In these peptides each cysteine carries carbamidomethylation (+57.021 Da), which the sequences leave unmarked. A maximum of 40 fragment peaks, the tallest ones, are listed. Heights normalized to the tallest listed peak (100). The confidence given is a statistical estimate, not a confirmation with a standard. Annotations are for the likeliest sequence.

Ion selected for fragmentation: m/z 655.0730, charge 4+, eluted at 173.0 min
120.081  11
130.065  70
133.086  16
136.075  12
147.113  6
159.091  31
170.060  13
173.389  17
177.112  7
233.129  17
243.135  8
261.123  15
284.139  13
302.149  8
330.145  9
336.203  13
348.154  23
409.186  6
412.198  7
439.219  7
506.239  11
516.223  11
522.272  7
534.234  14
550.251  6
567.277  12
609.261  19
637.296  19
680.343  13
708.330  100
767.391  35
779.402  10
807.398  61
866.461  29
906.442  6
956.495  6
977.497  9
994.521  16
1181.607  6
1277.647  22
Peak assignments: 147.113 [y1+ +K], 439.219 [y3+ +YE], 567.277 [y4+ +Q], 284.139 [y4++], 767.391 [y6+ +SL], 866.461 [y7+ +V], 994.521 [y8+ +Q], 1277.647 [y10+ +PW], 336.203 [b3+ +VVH], 522.272 [b5+ +GE], 637.296 [b6+ +D], 708.330 [b7+ +A], 807.398 [b8+ +V], 550.251 [y4-NH3+], 977.497 [y8-NH3+], 779.402 [a8+], 233.129 [internal-PY-CO], 261.123 [internal-PY], 330.145 [internal-PYS-H2O], 348.154 [internal-PYS], 412.198 [internal-PWQ], 534.234 [internal-PYSW], 136.075 [imm(Y)], 159.091 [imm(W)]
Putative peptide: VVHGEDAVPYSWPWQVSLQYEK, 99%
PTMs: none; Chemical formula: C123H173N29O35; Cleavages seen: 12 of 21; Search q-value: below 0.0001; Measured neutral mass: 2616.263 Da; Order taken from the database: V1-H3, G4-E5, P9-W12, P13-W14, S17-L18, Y20-E21

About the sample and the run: The proteins were cleaved with trypsin. The instrument was Orbitrap Fusion, and the fragmentation method was HCD.